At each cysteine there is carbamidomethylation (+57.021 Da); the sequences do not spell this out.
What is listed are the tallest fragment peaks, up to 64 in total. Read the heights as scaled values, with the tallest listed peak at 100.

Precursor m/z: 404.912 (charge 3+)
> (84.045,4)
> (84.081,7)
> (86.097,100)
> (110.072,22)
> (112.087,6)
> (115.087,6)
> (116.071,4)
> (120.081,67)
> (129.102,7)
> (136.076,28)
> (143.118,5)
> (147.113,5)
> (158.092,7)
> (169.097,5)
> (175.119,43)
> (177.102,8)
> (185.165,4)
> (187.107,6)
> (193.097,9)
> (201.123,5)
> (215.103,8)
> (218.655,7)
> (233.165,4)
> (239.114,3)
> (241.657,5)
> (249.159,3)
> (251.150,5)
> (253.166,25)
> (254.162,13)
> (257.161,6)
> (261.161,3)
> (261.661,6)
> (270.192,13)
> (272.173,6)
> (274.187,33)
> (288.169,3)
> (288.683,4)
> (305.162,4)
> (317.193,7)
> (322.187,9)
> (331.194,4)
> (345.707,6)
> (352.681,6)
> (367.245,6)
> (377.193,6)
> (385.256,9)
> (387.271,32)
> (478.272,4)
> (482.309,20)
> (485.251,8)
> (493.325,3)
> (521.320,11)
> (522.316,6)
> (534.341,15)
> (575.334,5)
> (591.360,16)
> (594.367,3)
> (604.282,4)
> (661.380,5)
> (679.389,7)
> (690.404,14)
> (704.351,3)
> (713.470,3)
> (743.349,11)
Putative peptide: LRPPGTGFIVR (secure, 99%)
Formula: C56H93N17O13 | Monoisotopic mass: 1211.7139 Da | Share of listed intensity explained: 58% | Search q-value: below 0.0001 | Source protein: Ribonuclease, Rne/Rng family (MXAN_5640, Q1D0P4) | Neutral mass: 1211.714 Da
Fragment annotation:
mz,ion
175.12,y1
274.19,y2
387.27,y3
534.34,y4
591.36,y5
270.19,b2
367.25,b3
521.32,b5
261.16,b5(2+)
679.39,b7
158.09,y1-NH3
257.16,y2-NH3
253.17,b2-NH3
661.38,b7-H2O
331.19,b7-H2O(2+)
493.33,a5
254.16,internal RP
86.10,immonium L/I
112.09,immonium R-NH3
120.08,immonium F

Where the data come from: Organism: Myxococcus xanthus DK 1622. The sample: strain: DK1622 derivative. Proteins were digested with trypsin. Recorded on Q Exactive.